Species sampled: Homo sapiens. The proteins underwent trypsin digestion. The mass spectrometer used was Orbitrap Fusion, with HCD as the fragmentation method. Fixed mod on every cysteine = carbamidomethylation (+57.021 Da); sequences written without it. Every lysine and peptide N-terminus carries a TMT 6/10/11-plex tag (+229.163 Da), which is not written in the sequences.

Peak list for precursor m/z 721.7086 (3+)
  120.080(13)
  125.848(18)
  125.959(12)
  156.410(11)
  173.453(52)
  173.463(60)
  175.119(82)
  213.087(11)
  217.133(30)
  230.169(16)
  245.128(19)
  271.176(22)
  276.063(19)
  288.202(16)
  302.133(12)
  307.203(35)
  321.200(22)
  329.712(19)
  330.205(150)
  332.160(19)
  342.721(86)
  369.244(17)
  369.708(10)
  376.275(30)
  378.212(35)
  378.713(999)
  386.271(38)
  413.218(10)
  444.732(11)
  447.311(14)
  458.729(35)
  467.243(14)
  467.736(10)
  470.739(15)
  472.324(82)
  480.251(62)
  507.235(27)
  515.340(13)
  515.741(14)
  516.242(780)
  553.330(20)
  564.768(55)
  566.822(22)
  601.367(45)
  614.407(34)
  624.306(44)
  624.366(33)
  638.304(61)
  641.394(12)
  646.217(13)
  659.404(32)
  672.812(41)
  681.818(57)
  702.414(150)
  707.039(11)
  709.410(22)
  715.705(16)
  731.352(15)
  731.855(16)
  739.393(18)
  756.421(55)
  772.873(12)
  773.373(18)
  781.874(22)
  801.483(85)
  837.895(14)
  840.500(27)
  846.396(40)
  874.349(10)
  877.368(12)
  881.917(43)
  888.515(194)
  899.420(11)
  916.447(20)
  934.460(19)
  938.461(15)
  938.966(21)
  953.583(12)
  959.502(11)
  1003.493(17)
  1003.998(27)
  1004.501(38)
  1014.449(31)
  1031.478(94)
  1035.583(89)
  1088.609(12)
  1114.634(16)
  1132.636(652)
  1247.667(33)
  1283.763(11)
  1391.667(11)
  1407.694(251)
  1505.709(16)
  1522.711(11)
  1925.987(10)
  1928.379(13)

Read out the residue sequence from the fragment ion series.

Precursor (3+) at m/z 721.7086: neutral mass 2162.104 Da.

y series read C-terminus first; origin at water plus a proton (19.018):
y1 175.119: +156.101 = R
y2 288.202: +113.083 = L/I
y4 472.324: +184.122 = possibly A + L/I
y5 601.367: +129.043 = E
y6 702.414: +101.047 = T
y7 801.483: +99.069 = V
y8 888.515: +87.032 = S
y9 1035.583: +147.068 = F
y10 1132.636: +97.053 = P
y11 1247.667: +115.031 = D
y12 1407.694: +160.027 = C(+57.02)
y13 1522.711: +115.017 = perhaps D
Whole peptide (MH+) minus the last y ion: 640.40 = a gap of unknown composition

The b ladder begins at 1.007 (a proton) and is read from the N-terminus:
b1 386.271: +385.264 = R with the terminal +229.16
b ion 641.394: +255.123 = a gap of unknown composition
b ion 756.421: +115.027 = perhaps D
b ion 916.447: +160.026 = C(+57.02)
b ion 1031.478: +115.031 = D

These singly charged ions give only part of the sequence: R[255.123 Da][115.027 Da]CDPFSVTE[184.122 Da]LR. L = Leu or Ile.

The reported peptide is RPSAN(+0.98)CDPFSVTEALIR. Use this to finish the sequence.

The gap of 255.123 is PSA, calculated 255.122.
The gap of 115.027 is N(+0.98), calculated 115.027.
The gap of 184.122 is AL, calculated 184.121.
The peptide's calculated mass is 2162.099 Da.

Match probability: 99%
Ion assignments:
- y1, 175.119
- y2, 288.202
- y4, 472.324
- y5, 601.367
- y6, 702.414
- y7, 801.483
- y8, 888.515
- y9, 1035.583
- y10, 1132.636
- y10++, 566.822
- y11, 1247.667
- y12, 1407.694
- y13, 1522.711
- b1, 386.271
- b4, 641.394
- b4++, 321.200
- b5, 756.421
- b5++, 378.713
- b6, 916.447
- b6++, 458.729
- b7, 1031.478
- b7++, 516.242
- b8++, 564.768
- b9++, 638.304
- b10++, 681.818
- b11++, 731.352
- b12++, 781.874
- b13++, 846.396
- b14++, 881.917
- b15++, 938.461
- y2-NH3, 271.176
- y10-H2O, 1114.634
- b3-NH3, 553.330
- b4-NH3, 624.366
- b5-NH3, 739.393
- b5-H2O++, 369.708
- b6-NH3, 899.420
- b7-NH3, 1014.449
- b7-H2O++, 507.235
- b10-H2O++, 672.812
- b12-H2O++, 772.873
- parent-H2O+++, 715.705
- internal-DP, 213.087
- internal-PF-CO, 217.133
- internal-PF, 245.128
- internal-N(+0.98)C, 276.063
- internal-TEA, 302.133
- internal-PFS, 332.160
- internal-PSAN(+0.98)CD, 646.217
- imm(F), 120.080
- intact tag, 230.169
- b11++ iso1, 731.855
- b12-H2O++ iso1, 773.373
- b15++ iso1, 938.966